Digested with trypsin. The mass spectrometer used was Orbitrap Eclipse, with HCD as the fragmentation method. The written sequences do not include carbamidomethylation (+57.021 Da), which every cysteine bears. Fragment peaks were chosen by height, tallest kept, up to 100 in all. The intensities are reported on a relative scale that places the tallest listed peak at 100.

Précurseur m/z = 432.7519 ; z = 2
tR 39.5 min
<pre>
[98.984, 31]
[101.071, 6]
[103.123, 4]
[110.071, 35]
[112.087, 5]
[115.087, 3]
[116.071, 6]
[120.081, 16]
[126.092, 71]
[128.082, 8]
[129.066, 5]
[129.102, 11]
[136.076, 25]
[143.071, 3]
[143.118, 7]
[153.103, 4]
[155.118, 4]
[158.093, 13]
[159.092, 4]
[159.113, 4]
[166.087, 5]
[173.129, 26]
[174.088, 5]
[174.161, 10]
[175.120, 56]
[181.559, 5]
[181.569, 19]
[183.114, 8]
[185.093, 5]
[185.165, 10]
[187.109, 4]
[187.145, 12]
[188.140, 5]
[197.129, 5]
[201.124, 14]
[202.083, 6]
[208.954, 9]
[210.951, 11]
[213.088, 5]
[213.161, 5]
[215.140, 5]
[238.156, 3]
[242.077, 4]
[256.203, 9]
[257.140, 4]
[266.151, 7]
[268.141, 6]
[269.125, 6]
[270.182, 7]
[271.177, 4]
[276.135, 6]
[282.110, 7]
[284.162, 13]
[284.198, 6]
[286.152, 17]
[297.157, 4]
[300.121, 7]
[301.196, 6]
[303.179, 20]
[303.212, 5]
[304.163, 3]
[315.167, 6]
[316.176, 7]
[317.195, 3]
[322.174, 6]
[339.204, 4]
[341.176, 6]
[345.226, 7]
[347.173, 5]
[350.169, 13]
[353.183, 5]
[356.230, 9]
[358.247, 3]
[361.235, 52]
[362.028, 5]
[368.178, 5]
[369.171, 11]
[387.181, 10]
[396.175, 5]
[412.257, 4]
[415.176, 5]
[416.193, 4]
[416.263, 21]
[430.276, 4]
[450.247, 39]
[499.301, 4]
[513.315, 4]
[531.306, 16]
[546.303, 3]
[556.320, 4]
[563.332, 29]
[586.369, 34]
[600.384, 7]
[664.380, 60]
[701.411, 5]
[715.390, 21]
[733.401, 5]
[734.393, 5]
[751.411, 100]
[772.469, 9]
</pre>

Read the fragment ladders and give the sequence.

The precursor has m/z 432.7519 and charge 2+, which gives a neutral mass of 863.489 Da.

y series from the C-terminal end, starting value H2O + H+ (19.018):
y1 175.120: +156.102 = R
y2 303.179: +128.059 = Q
y3 450.247: +147.068 = F
y4 563.332: +113.085 = L/I
y5 664.380: +101.048 = T
y6 751.411: +87.031 = S
Spacing between the final y ion and MH+: 113.09 = L/I

Answer: the peptide is ISTLFQR, with calculated mass 863.487 Da. Note that the steps do not separate L from I.

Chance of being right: 0.99
Peak assignments: Imm-Q at 101.071 | Imm-R-NH3 at 112.087 | Imm-F at 120.081 | y1-NH3+ at 158.093 | a2+ at 173.129 | y1+ at 175.120 | b2-H2O+ at 183.114 | b2+ at 201.124 | b3-H2O+ at 284.162 | y2-NH3+ at 286.152 | y2+ at 303.179 | y3+ at 450.247 | y4-NH3+ at 546.303 | y4+ at 563.332 | y5+ at 664.380 | y6-H2O+ at 733.401 | y6-NH3+ at 734.393 | y6+ at 751.411